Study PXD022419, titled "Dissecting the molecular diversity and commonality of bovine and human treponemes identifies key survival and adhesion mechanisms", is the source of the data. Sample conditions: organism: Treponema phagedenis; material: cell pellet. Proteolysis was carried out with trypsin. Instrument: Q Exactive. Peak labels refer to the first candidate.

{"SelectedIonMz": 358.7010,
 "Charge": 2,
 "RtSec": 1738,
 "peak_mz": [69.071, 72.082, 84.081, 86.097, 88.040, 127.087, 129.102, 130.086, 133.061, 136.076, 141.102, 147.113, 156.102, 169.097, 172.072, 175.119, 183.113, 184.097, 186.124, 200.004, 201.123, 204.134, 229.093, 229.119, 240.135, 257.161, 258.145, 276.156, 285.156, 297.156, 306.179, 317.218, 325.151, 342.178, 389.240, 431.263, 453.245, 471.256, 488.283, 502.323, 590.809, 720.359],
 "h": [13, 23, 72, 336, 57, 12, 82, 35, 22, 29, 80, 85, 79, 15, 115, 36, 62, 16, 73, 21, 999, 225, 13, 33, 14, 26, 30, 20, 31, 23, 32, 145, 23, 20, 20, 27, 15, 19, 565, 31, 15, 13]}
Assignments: 147.113 is y1, 204.134 is y2, 317.218 is y3, 431.263 is y4, 488.283 is y5, 229.119 is b2, 129.102 is y1-H2O, 130.086 is y1-NH3, 186.124 is y2-H2O, 471.256 is y5-NH3, 88.040 is a1, 201.123 is a2, 258.145 is a3, 172.072 is int. GN, 285.156 is int. IGN, 342.178 is int. GNLG, 84.081 is imm. K-NH3, 86.097 is imm. L/I
First choice: DIGNLGK - very strong
Modifications: none; Elemental formula: C30H53N9O11; Mass error: +1.4 ppm; Share of listed intensity explained: 82%; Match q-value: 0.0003; From protein: Do family serine endopeptidase (FUT82_02860, A0A0B7GXS8); Residues: 367-373; Measured neutral mass: 715.387 Da